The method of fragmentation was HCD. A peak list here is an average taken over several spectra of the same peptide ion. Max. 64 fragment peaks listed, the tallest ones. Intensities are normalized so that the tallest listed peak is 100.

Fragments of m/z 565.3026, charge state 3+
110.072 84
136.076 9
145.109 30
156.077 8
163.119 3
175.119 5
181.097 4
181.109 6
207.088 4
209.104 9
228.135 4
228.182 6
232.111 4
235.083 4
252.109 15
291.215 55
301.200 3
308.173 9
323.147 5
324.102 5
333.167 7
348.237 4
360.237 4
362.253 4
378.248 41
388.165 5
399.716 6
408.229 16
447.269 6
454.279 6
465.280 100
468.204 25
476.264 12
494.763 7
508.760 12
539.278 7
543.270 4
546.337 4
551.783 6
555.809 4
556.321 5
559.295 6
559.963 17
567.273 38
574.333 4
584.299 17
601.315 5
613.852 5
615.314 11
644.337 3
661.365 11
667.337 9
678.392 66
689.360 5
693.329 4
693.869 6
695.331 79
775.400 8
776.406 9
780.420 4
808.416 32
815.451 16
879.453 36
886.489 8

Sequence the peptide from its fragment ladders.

Precursor neutral mass is 1692.886 Da (m/z 565.3026, charge state 3+).

From a start of water plus a proton (19.018), the y ions read from the C-terminal end:
y1 291.215: +272.197 = K(+144.10)
y2 378.248: +87.033 = S
y3 465.280: +87.032 = S
y5 678.392: +213.112 = a gap consistent with G + R, or N + V
y6 815.451: +137.059 = H
y7 886.489: +71.038 = A
Subtract the last y ion from the whole peptide (MH+): 807.40 = a stretch of undetermined residues

In the b series, reading runs from the N-terminus and begins at a proton (1.007):
b1 308.173: +307.166 = Y with the terminal +144.10
b 468.204: +160.031 = a gap consistent with C + G
b 567.273: +99.069 = V
b 695.331: +128.058 = Q
b 808.416: +113.085 = L/I
b 879.453: +71.037 = A

The steps fix (+144.10)-Y<160.031>VQLAH<213.112>SSK(+144.10), where a mass stands for residues that they leave open. Leu and Ile weigh the same, so both are written L.

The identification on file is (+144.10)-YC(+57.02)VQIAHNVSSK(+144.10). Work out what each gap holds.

- C(+57.02): calculated 160.031, observed 160.031
- NV: calculated 213.111, observed 213.112
The peptide's calculated mass is 1692.886 Da.

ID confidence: firm, 99%
Explained peaks:
ion	m/z
y1	291.215
y2	378.248
y3	465.280
y5	678.392
y6	815.451
y6++	408.229
y7	886.489
y10++	613.852
y11++	693.869
b1	308.173
b2	468.204
b3	567.273
b4	695.331
b5	808.416
b6	879.453
b7++	508.760
b9++	615.314
y2-H2O	360.237
y3-H2O	447.269
y4-H2O	546.337
y5-NH3	661.365
y6-NH3++	399.716
y9-NH3++	555.809
a3	539.278
a4	667.337
a5	780.420
prec-H2O+++	559.295
internal AH-CO	181.109
internal AH	209.104
internal VQ	228.135
internal HN	252.109
internal AHN	323.147
internal C(+57.02)VQ	388.165
H immonium	110.072
Y immonium	136.076
tag ion	145.109